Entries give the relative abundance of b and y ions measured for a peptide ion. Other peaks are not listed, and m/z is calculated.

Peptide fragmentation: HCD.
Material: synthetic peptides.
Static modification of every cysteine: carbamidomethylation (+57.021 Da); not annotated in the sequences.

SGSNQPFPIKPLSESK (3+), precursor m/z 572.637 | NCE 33
- 145.06 | 35 "b2"
- 147.11 | 9 "y1"
- 232.09 | 13 "b3"
- 234.14 | 35 "y2"
- 330.68 | 12 "y6²⁺"
- 346.14 | 16 "b4"
- 394.73 | 10 "y7²⁺"
- 450.22 | 12 "y4"
- 451.27 | 1 "y8²⁺"
- 474.19 | 14 "b5"
- 499.80 | 100 "y9²⁺"
- 563.30 | 5 "y5"
- 571.25 | 2 "b6"
- 573.33 | 26 "y10²⁺"
- 621.86 | 71 "y11²⁺"
- 660.36 | 90 "y6"
- 685.89 | 3 "y12²⁺"
- 718.32 | 4 "b7"
- 742.91 | 11 "y13²⁺"
- 786.43 | 18 "y14²⁺"
- 788.45 | 26 "y7"
- 814.94 | 9 "y15²⁺"
- 901.54 | 8 "y8"
- 928.45 | 1 "b9"
- 998.59 | 66 "y9"
- 1145.66 | 6 "y10"
- 1242.71 | 14 "y11"

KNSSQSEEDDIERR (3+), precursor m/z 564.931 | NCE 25
- 166.11 | 18 "y2²⁺"
- 175.12 | 2 "y1"
- 243.15 | 4 "b2"
- 287.18 | 11 "y4²⁺"
- 344.69 | 11 "y5²⁺"
- 402.20 | 3 "y6²⁺"
- 466.73 | 5 "y7²⁺"
- 574.76 | 4 "y9²⁺"
- 638.79 | 4 "y10²⁺"
- 682.31 | 5 "y11²⁺"
- 688.37 | 2 "y5"
- 725.82 | 34 "y12²⁺"
- 759.84 | 3 "b13²⁺"
- 782.85 | 100 "y13²⁺"
- 1005.41 | 4 "b9"
- 1120.44 | 3 "b10"

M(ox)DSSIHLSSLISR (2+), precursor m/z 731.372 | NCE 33
- 175.12 | 25 "y1"
- 262.15 | 11 "y2"
- 263.07 | 29 "b2"
- 350.10 | 14 "b3"
- 375.24 | 7 "y3"
- 437.13 | 7 "b4"
- 456.77 | 43 "y8²⁺"
- 488.32 | 3 "y4"
- 513.31 | 5 "y9²⁺"
- 550.22 | 2 "b5"
- 556.82 | 6 "y10²⁺"
- 575.35 | 12 "y5"
- 600.34 | 31 "y11²⁺"
- 657.85 | 8 "y12²⁺"
- 662.38 | 100 "y6"
- 687.28 | 15 "b6"
- 775.47 | 65 "y7"
- 887.39 | 1 "b8"
- 912.53 | 90 "y8"
- 1025.61 | 11 "y9"
- 1087.51 | 2 "b10"
- 1112.64 | 12 "y10"
- 1199.67 | 6 "y11"
- 1314.70 | 3 "y12"

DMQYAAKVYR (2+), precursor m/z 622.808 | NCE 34
- 175.12 | 38 "y1"
- 247.07 | 42 "b2"
- 318.70 | 5 "y5²⁺"
- 338.18 | 20 "y2"
- 354.21 | 8 "y6²⁺"
- 375.13 | 57 "b3"
- 435.75 | 19 "y7²⁺"
- 437.25 | 27 "y3"
- 499.77 | 16 "y8²⁺"
- 538.20 | 10 "b4"
- 565.29 | 17 "y9²⁺"
- 565.35 | 24 "y4"
- 609.23 | 5 "b5"
- 636.38 | 63 "y5"
- 680.27 | 2 "b6"
- 707.42 | 100 "y6"
- 870.48 | 92 "y7"
- 907.43 | 2 "b8"
- 998.54 | 29 "y8"
- 1070.50 | 1 "b9"

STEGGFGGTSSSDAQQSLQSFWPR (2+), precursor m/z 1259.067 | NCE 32
- 175.12 | 20 "y1"
- 189.09 | 3 "b2"
- 272.17 | 100 "y2"
- 458.25 | 55 "y3"
- 579.24 | 3 "b6"
- 605.32 | 19 "y4"
- 692.35 | 66 "y5"
- 794.33 | 5 "b9"
- 820.41 | 44 "y6"
- 881.36 | 3 "b10"
- 933.49 | 25 "y7"
- 1020.53 | 56 "y8"
- 1148.58 | 43 "y9"
- 1276.64 | 30 "y10"
- 1347.68 | 33 "y11"
- 1462.71 | 20 "y12"
- 1549.74 | 25 "y13"
- 1636.77 | 23 "y14"
- 1723.80 | 29 "y15"
- 1824.85 | 9 "y16"
- 1938.89 | 17 "y18"

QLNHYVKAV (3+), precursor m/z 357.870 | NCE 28
- 118.09 | 89 "y1"
- 189.12 | 76 "y2"
- 242.15 | 5 "b2"
- 290.18 | 10 "y5²⁺"
- 317.22 | 100 "y3"
- 356.19 | 5 "b3"
- 358.71 | 70 "y6²⁺"
- 415.73 | 96 "y7²⁺"
- 416.29 | 47 "y4"
- 442.24 | 7 "b7²⁺"
- 472.27 | 20 "y8²⁺"
- 477.76 | 40 "b8²⁺"
- 493.25 | 3 "b4"
- 579.35 | 45 "y5"
- 656.32 | 3 "b5"
- 716.41 | 9 "y6"
- 755.38 | 17 "b6"

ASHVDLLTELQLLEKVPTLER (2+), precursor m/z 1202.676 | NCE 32
- 175.12 | 27 "y1"
- 296.14 | 54 "b3"
- 395.20 | 30 "b4"
- 510.23 | 54 "b5"
- 615.35 | 100 "y5"
- 623.31 | 67 "b6"
- 714.41 | 26 "y6"
- 736.40 | 41 "b7"
- 837.45 | 15 "b8"
- 842.51 | 29 "y7"
- 966.49 | 28 "b9"
- 971.55 | 35 "y8"
- 1079.57 | 15 "b10"
- 1084.64 | 34 "y9"
- 1123.64 | 9 "y19²⁺"
- 1197.72 | 24 "y10"
- 1207.63 | 25 "b11"
- 1320.72 | 14 "b12"
- 1325.78 | 36 "y11"
- 1433.80 | 13 "b13"
- 1438.86 | 27 "y12"
- 1567.91 | 17 "y13"
- 1668.95 | 50 "y14"
- 1690.94 | 9 "b15"
- 1782.04 | 18 "y15"
- 1790.01 | 11 "b16"
- 1895.12 | 9 "y16"

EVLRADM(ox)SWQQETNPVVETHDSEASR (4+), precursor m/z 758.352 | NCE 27
- 175.12 | 17 "y1"
- 229.12 | 8 "b2"
- 333.19 | 6 "y3"
- 459.72 | 7 "b8²⁺"
- 516.22 | 7 "y9²⁺"
- 549.26 | 15 "y5"
- 565.76 | 14 "y10²⁺"
- 615.29 | 10 "y11²⁺"
- 616.79 | 18 "b10²⁺"
- 663.82 | 100 "y12²⁺"
- 680.82 | 9 "b11²⁺"
- 720.84 | 39 "y13²⁺"
- 745.34 | 10 "b12²⁺"
- 771.36 | 55 "y14²⁺"
- 801.35 | 18 "y7"
- 831.40 | 23 "b7"
- 835.88 | 29 "y15²⁺"
- 899.91 | 68 "y16²⁺"
- 902.40 | 24 "y8"
- 918.43 | 55 "b8"
- 963.94 | 23 "y17²⁺"
- 1031.44 | 32 "y9"
- 1104.51 | 39 "b9"
- 1130.51 | 24 "y10"
- 1232.57 | 20 "b10"
- 1326.63 | 20 "y12"

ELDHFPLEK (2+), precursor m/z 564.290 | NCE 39
- 147.11 | 100 "y1"
- 243.13 | 15 "b2"
- 276.16 | 48 "y2"
- 385.71 | 9 "y6²⁺"
- 389.24 | 22 "y3"
- 443.23 | 7 "y7²⁺"
- 486.29 | 90 "y4"
- 495.22 | 47 "b4"
- 633.36 | 32 "y5"
- 642.29 | 63 "b5"
- 739.34 | 16 "b6"
- 770.42 | 6 "y6"
- 852.43 | 8 "b7"

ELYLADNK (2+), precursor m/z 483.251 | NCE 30
- 147.11 | 19 "y1"
- 243.13 | 22 "b2"
- 261.16 | 73 "y2"
- 362.19 | 6 "y6²⁺"
- 376.18 | 33 "y3"
- 406.20 | 5 "b3"
- 447.22 | 100 "y4"
- 560.30 | 62 "y5"
- 723.37 | 50 "y6"
- 836.45 | 6 "y7"

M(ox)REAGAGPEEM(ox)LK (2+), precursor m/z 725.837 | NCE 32
- 147.11 | 97 "y1"
- 260.20 | 78 "y2"
- 304.14 | 7 "b2"
- 393.68 | 8 "b8²⁺"
- 407.23 | 40 "y3"
- 433.19 | 14 "b3"
- 458.20 | 48 "b9²⁺"
- 504.22 | 8 "b4"
- 522.72 | 78 "b10²⁺"
- 536.27 | 30 "y4"
- 561.24 | 17 "b5"
- 596.24 | 29 "b11²⁺"
- 632.28 | 68 "b6"
- 652.32 | 7 "y12²⁺"
- 689.30 | 100 "b7"
- 762.37 | 13 "y6"
- 819.39 | 19 "y7"
- 890.43 | 13 "y8"
- 915.40 | 67 "b9"
- 947.45 | 13 "y9"
- 1018.49 | 14 "y10"
- 1044.44 | 72 "b10"
- 1147.53 | 14 "y11"
- 1191.48 | 32 "b11"
- 1304.56 | 20 "b12"